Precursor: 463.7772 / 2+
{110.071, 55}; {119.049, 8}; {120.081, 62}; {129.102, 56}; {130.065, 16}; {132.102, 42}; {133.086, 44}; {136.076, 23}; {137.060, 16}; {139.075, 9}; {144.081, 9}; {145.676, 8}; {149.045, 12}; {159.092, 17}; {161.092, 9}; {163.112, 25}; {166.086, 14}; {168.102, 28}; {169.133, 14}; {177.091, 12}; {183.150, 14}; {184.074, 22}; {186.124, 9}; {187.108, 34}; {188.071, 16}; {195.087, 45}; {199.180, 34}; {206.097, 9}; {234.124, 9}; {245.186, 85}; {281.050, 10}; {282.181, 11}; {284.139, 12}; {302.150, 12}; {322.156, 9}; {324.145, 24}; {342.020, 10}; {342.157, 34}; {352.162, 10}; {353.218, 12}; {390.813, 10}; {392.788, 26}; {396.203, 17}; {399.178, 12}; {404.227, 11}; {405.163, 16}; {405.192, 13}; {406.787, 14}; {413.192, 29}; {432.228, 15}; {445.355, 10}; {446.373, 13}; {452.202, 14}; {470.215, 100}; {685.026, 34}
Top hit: HGFAGVILI
Reliability: secure
Modifications: none
Molecular formula: C45H71N11O10
Theoretical neutral mass: 925.5385 Da
Precursor mass error: +1.4 ppm
From protein: F-actin-capping protein subunit beta (CAPZB, P47756)
Position in protein: 126-134
Species: Homo sapiens
Fragment annotation: 110.071 imm H, 120.081 imm F, 132.102 y1, 195.087 b2, 245.186 y2, 324.145 b3-H2O, 342.157 b3, 413.192 b4, 452.202 b5-H2O, 470.215 b5

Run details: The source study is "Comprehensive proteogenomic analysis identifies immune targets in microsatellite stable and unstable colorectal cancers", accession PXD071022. The sample comes from Homo sapiens. The sample: material: primary tumor tissue (colon); clinical group: colorectal adenocarcinoma; extract: HLA class I peptides (W6/32 immunoprecipitation). Digestion enzyme: none used. Mass spectrometer used: Orbitrap Ascend.